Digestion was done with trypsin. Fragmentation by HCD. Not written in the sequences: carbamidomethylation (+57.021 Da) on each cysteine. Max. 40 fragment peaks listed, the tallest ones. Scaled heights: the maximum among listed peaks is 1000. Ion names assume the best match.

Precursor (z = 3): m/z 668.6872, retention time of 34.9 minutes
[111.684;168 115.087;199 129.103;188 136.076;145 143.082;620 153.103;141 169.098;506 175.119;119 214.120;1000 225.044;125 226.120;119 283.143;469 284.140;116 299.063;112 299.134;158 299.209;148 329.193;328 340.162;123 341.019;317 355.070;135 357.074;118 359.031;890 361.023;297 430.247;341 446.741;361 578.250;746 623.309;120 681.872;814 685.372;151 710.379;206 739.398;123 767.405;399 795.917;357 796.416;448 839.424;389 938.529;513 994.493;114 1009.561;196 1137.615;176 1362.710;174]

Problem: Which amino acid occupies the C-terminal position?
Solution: K (lysine).

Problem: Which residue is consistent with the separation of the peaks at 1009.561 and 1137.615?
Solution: Gap of 128.054 observed, consistent with residue mass 128.059 for glutamine (Q).

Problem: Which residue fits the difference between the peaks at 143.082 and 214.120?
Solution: The step is 71.038; alanine (A) has residue mass 71.037 and matches it.

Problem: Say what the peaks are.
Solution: a2 = 115.087, y1-H2O = 129.103, b2 = 143.082, internal AP = 169.098, b3 = 214.120, internal PGA = 226.120, internal GPGA = 283.143, internal PW = 284.140, y3 = 430.247, y13²⁺ = 681.872, y6 = 685.372, y14²⁺ = 710.379, y16²⁺ = 767.405, y17²⁺ = 795.917, y17²⁺ iso1 = 796.416, y18²⁺ = 839.424, y8 = 938.529, y9 = 1009.561, y10 = 1137.615

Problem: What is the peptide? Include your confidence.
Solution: AAALSGGGGPGAQAPRPGTPWK
Estimated confidence: 0.99

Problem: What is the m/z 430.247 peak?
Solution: m/z 430.247 represents y3, namely the last 3 residues (PWK), charge 1+.

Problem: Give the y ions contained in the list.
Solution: y3, y6, y8, y9, y10, y13, y14, y16, y17 and y18.